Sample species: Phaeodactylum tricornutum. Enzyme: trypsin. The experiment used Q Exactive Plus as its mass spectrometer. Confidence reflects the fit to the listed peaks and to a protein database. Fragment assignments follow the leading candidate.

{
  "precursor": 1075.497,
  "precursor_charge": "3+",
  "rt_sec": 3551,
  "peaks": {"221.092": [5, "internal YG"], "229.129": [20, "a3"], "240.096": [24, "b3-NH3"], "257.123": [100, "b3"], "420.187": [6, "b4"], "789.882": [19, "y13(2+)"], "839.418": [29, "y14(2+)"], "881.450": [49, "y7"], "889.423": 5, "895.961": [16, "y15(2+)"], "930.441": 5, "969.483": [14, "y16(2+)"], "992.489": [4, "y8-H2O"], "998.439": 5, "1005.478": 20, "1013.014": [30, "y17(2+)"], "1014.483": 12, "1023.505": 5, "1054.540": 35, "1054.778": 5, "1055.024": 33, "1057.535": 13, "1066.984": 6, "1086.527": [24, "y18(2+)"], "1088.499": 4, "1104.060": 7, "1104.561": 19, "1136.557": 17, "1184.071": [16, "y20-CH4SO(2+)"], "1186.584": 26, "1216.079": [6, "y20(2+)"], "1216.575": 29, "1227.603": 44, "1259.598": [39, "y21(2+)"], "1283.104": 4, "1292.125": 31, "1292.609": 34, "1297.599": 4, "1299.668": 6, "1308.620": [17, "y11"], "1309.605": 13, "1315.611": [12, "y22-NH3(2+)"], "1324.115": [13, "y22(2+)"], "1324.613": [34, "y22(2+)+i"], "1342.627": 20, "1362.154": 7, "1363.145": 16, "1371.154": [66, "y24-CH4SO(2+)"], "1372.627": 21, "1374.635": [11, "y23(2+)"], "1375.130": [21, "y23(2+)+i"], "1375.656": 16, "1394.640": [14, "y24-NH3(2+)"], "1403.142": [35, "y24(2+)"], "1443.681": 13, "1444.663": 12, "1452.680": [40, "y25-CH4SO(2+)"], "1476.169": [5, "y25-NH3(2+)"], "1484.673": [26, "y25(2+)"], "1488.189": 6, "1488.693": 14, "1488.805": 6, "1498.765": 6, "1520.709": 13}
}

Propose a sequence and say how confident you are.
NAAYGTESC(cam)VM(ox)SFIVNRPSNEPGFYLER, 0.99